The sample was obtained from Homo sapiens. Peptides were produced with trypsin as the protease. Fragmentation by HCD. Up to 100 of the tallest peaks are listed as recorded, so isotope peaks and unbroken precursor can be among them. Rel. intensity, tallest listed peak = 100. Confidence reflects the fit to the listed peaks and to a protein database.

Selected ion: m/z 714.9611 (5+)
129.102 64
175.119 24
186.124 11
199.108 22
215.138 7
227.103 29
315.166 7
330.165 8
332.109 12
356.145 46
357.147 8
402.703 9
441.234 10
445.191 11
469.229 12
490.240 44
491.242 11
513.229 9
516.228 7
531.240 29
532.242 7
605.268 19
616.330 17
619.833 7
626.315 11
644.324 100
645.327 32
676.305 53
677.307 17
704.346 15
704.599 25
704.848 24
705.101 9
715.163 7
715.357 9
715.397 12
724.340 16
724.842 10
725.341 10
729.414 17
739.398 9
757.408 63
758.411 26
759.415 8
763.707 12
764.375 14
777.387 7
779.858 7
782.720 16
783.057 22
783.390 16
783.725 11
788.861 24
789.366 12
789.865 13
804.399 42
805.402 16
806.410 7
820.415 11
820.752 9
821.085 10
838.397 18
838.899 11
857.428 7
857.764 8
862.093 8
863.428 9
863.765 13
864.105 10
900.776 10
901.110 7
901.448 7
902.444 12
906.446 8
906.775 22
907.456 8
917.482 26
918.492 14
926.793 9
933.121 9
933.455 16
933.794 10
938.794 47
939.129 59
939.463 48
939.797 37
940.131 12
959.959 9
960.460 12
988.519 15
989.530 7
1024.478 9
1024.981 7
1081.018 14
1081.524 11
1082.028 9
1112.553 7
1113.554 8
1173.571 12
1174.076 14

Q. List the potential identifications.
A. KADTDLLPEEIGKLEDKVEC[Carbamidomethyl]ANNALKADWER (high)

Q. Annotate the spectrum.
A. 644.324 b6, 757.408 b7, 939.129 y24^3 iso1, 676.305 y5, 939.463 y24^3 iso2, 938.794 y24^3, 356.145 int PEE, 490.240 y3, 804.399 y6, 939.797 y24^3 iso3, 645.327 b6 iso1, 227.103 int PE, 531.240 b5, 917.482 y7, 758.411 b7 iso1, 788.861 y13^2, 175.119 y1, 906.775 y23^3 iso1, 199.108 int PE-CO, 783.057 y20^3 iso1, 605.268 y4, 838.397 y14^2, 677.307 y5 iso1, 616.330 a6, 729.414 a7, 724.340 y12^2, 805.402 y6 iso1, 782.720 y20^3, 783.390 y20^3 iso2, 988.519 y8, 918.492 y7 iso1, 1081.018 y18^2, 1174.076 y20^2 iso1, 863.765 y22^3 iso1, 789.865 y13^2 iso2, 789.366 y13^2 iso1, 763.707 y19^3, 332.109 int DTD, 1173.571 y20^2, 469.229 int LPEE, 960.460 y16^2 iso1, 902.444 y15^2, 1081.524 y18^2 iso1, 445.191 int DTDL, 820.415 y21^3, 626.315 b6-H2O, 491.242 y3 iso1, 186.124 int GK, 783.725 y20^3 iso3, 838.899 y14^2 iso1, 821.085 y21^3 iso2, 725.341 y12^2 iso2, 864.105 y22^3 iso2, 724.842 y12^2 iso1, 820.752 y21^3 iso1, 1024.478 y17^2, 739.398 b7-H2O, 1082.028 y18^2 iso2, 863.428 y22^3, 402.703 y6^2, 513.229 b5-H2O, 959.959 y16^2, 357.147 int PEE iso1, 330.165 int TDL, 1113.554 b10 iso1, 759.415 b7 iso2, 906.446 y23^3, 1024.981 y17^2 iso1, 1112.553 b10, 532.242 b5 iso1, 806.410 y6 iso2, 779.858 y13-H2O^2, 315.166 b3, 989.530 y8 iso1

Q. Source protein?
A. Sorting nexin-7 (SNX7, Q9UNH6), residues 306 to 336.

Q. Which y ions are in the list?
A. y1, y3, y4, y5, y6, y7, y8, y12, y13, y14, y15, y16, y17, y18, y19, y20, y21, y22, y23 and y24.

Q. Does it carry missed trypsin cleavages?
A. 4 found, after K1, K13, K17 and K26.